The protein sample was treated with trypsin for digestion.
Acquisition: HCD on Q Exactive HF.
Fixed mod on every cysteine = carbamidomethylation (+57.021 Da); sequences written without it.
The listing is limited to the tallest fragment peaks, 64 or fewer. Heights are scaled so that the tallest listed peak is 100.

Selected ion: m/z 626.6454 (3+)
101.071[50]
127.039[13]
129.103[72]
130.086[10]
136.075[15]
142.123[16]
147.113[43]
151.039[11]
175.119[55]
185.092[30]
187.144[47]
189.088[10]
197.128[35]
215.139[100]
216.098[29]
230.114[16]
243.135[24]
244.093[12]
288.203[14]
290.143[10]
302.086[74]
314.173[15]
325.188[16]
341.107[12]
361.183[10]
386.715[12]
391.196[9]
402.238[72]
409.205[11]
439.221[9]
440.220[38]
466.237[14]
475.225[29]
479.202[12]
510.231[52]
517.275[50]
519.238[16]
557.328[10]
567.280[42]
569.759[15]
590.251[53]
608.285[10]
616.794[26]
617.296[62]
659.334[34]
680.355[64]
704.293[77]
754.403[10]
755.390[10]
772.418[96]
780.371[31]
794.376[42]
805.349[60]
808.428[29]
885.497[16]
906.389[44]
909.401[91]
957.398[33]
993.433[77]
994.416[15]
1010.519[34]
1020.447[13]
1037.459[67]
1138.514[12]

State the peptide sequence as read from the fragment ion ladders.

The precursor is at m/z 626.6454, its charge is 3+, and its neutral mass is 1876.914 Da.

y fragments, read from the C-terminus, starting with one water and one proton (19.018):
y1 175.119: +156.101 = R
y2 290.143: +115.024 = D
y3 361.183: +71.040 = A
y4 475.225: +114.042 = N
y5 590.251: +115.026 = D
y6 704.293: +114.042 = N
y7 805.349: +101.056 = T
y8 906.389: +101.040 = T
y9 993.433: +87.044 = S
The whole peptide (MH+) lies 884.49 above the last y ion, matching a stretch of undetermined residues

From a start of one proton (1.007), the b ions read from the N-terminal end:
b2 216.098: +215.091 = a gap (could be N + T, or Q + S, in either order)
b(n) 659.334: +443.236 = a stretch of undetermined residues
b(n) 772.418: +113.084 = L/I
b(n) 885.497: +113.079 = L/I

Partial sequence: {215.091}{443.236}LLSTTNDNADR. I and L are not distinguished.

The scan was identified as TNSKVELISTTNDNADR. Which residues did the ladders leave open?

215.091 Da is TN, whose residues add up to 215.091.
443.236 Da is SKVE, whose residues add up to 443.238.
Its calculated mass is 1876.913 Da, and the precursor gives 1876.914.

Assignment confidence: very high, 99%
Fragment assignments:
* 175.12 = y1+
* 216.10 = b2+
* 290.14 = y2+
* 361.18 = y3+
* 386.72 = b7++
* 475.23 = y4+
* 590.25 = y5+
* 659.33 = b6+
* 704.29 = y6+
* 754.40 = b7-H2O+
* 755.39 = b7-NH3+
* 772.42 = b7+
* 805.35 = y7+
* 885.50 = b8+
* 906.39 = y8+
* 993.43 = y9+